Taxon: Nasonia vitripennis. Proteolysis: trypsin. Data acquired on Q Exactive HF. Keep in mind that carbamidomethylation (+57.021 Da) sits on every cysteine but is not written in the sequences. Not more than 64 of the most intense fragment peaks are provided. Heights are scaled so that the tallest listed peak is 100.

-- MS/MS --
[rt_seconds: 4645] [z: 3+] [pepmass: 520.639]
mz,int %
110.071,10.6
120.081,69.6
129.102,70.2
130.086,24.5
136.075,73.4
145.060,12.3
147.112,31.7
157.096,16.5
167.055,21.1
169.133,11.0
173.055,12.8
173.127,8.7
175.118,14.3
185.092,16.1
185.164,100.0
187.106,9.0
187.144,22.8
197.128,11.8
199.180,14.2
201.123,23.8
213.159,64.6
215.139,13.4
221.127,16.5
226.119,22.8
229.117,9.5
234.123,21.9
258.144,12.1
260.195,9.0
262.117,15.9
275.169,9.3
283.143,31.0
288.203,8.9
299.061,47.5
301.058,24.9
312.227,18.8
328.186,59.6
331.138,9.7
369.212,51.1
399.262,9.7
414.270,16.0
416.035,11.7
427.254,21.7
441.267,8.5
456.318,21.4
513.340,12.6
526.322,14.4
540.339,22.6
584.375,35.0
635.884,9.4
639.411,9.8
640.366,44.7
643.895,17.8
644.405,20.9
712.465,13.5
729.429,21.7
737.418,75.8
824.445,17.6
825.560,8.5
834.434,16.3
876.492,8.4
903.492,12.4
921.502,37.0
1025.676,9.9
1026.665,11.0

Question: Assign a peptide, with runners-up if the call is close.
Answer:
1. VIVLDVPSPPEGPLK: confident, 99%

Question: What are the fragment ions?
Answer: 147.11 (y1) | 260.20 (y2) | 414.27 (y4) | 640.37 (y6) | 737.42 (y7) | 369.21 (y7++) | 824.45 (y8) | 921.50 (y9) | 213.16 (b2) | 312.23 (b3) | 540.34 (b5) | 639.41 (b6) | 129.10 (y1-H2O) | 130.09 (y1-NH3) | 903.49 (y9-H2O) | 185.16 (a2) | 328.19 (int. VLD) | 427.25 (int. VLDV) | 441.27 (int. IVLD)

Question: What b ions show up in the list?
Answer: b2, b3, b5 and b6.

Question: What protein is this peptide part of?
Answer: non-specific serine/threonine protein kinase (A0A7M7T6N7), residues 5819 to 5833; the same sequence is also encoded elsewhere (other genes: 9).

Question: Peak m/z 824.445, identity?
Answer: The signal at m/z 824.445 corresponds to y8, namely the last 8 residues (SPPEGPLK), charge 1+.